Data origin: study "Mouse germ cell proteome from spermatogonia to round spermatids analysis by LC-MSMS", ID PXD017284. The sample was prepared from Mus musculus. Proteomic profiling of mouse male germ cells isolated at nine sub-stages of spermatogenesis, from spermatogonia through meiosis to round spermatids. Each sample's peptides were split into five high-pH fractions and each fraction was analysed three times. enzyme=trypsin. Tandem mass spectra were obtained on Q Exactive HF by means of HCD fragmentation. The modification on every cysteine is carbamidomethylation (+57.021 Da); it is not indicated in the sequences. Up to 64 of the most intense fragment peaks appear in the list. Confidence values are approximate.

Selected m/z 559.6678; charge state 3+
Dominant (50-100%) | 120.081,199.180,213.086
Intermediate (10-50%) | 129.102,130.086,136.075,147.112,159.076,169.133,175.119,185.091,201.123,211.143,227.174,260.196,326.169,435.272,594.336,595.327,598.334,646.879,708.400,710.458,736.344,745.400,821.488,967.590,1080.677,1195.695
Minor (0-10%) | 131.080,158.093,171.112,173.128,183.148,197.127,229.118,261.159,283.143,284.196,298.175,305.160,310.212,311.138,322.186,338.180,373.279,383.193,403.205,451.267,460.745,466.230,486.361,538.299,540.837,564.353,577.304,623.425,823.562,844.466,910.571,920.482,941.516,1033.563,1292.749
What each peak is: 147.112 y1, 260.196 y2, 373.279 y3, 486.361 y4, 623.425 y5, 710.458 y6, 910.571 y8, 967.590 y9, 1080.677 y10, 540.837 y10^2, 1195.695 y11, 1292.749 y12, 646.879 y12^2, 227.174 b2, 284.196 b3, 129.102 y1-18, 130.086 y1-17, 199.180 a2, 326.169 int(PDI), 338.180 int(ISH), 383.193 int(PDIG), 451.267 int(ISHL)
First choice: LLGTPDIGSISHLLIK
Conf.: almost certain
Mods: none
Calculated monoisotopic mass: 1675.9873 Da
Precursor mass error: -3.4 ppm
Matched intensity: 40%
Bonds covered: 13 of 15
Source protein: Histone-lysine N-methyltransferase 2A (Kmt2a, P55200)
Position in protein: 3366-3381
Precursor neutral mass: 1675.982 Da
Order not fixed by the main ion series: S9-I10
Further peaks fit a co-eluting peptide: LDKESYPVFYLFR, charge 3, m/z 559.62; its peaks: 175.119 y1, 229.118 b2, 322.186 y2, 435.272 y3, 598.334 y4, 736.344 b6, 745.400 y5, 844.466 y6, 941.516 y7